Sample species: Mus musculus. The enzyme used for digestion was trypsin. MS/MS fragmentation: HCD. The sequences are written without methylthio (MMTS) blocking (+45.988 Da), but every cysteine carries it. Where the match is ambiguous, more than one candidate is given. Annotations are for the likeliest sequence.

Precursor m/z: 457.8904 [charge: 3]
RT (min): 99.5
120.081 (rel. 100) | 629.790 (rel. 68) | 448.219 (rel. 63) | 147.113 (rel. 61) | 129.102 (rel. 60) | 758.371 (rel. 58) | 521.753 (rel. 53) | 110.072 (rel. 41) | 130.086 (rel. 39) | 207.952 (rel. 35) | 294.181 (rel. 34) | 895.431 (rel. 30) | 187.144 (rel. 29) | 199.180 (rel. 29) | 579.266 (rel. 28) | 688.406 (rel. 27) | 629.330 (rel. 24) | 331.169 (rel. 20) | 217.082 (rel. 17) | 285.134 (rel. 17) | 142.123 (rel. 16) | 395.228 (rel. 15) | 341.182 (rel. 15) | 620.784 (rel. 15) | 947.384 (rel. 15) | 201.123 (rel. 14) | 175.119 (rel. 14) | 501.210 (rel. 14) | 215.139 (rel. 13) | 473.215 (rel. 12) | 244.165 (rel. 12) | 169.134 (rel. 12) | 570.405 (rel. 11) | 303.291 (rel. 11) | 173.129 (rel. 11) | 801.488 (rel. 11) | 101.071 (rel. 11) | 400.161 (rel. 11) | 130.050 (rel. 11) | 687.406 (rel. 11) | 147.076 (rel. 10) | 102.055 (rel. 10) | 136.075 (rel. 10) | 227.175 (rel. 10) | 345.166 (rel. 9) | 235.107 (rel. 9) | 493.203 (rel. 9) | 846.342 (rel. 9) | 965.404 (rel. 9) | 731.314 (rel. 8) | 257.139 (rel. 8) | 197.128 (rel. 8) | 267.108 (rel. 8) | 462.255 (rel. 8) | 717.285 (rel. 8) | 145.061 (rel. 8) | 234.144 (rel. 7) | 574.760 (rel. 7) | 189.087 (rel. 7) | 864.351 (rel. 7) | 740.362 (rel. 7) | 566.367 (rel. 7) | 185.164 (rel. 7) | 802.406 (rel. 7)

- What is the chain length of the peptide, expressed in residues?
  It has 11 residues.

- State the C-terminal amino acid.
  Residue: lysine (K).

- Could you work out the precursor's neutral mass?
  From (m/z − 1.00728) × 3 we get 1370.649 Da.

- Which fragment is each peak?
  147.113 y1+ +K, 294.181 y2+ +F, 395.228 y3+ +T, 629.330 y5+ +SF, 758.371 y6+ +E, 895.431 y7+ +H, 448.219 y7++, 521.753 y8++ +F, 579.266 y9++ +D, 629.790 y10++ +T, 215.139 b2+ +IT, 129.102 y1-H2O+, 130.086 y1-NH3+, 740.362 y6-H2O+, 620.784 y10-H2O++, 197.128 b2-H2O+, 187.144 a2+, 189.087 internal-TD-CO, 217.082 internal-TD, 235.107 internal-SF, 257.139 internal-FH-CO, 267.108 internal-HE, 285.134 internal-FH, 400.161 internal-DFH, 501.210 internal-TDFH, 102.055 imm. E, 110.072 imm. H, 120.081 imm. F

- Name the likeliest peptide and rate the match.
  * ITDFHESFTFK 99%